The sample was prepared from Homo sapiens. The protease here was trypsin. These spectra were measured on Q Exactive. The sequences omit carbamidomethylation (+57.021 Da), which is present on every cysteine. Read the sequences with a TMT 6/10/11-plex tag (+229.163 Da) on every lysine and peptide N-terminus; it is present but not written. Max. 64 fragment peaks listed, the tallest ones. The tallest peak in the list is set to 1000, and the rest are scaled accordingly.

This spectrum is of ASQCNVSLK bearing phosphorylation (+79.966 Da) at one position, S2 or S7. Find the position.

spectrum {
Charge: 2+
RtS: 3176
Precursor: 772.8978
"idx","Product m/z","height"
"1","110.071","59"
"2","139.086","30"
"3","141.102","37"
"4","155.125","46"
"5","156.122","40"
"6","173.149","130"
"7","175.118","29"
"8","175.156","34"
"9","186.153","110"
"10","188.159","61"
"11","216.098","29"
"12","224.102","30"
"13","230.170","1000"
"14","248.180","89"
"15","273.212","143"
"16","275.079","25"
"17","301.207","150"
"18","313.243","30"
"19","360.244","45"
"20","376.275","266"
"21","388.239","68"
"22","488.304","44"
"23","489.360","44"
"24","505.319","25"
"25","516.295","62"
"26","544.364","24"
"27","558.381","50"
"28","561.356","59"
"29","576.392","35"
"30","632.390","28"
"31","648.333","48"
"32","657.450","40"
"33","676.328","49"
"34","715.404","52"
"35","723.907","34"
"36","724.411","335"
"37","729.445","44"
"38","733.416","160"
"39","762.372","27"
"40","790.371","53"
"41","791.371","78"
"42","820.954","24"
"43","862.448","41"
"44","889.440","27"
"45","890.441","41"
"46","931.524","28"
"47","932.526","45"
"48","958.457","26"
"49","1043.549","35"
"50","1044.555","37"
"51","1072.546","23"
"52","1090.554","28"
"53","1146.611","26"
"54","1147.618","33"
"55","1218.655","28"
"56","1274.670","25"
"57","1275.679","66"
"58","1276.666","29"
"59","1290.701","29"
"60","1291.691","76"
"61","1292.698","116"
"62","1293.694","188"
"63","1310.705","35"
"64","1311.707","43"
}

It is S7, and not S2, that fits b2 at 388.239, b3 at 516.295 and b5 at 790.371. The site is S7, that is, ASQCNVS(+79.97)LK.

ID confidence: 0.99
Assigned peaks: {"y1": 376.275, "y2": 489.360, "b1": 301.207, "b2": 388.239, "b3": 516.295, "b4": 676.328, "b5": 790.371, "b6": 889.440, "y3-H3PO4": 558.381, "y4-H3PO4": 657.450, "y6-H3PO4": 931.524, "y8-H3PO4": 1146.611, "b7-H3PO4": 958.457, "a1": 273.212, "a2": 360.244, "a3": 488.304, "a4": 648.333, "a5": 762.372, "precursor-H3PO4^2+": 723.907, "intact tag": 230.170, "y8-H3PO4 iso1": 1147.618}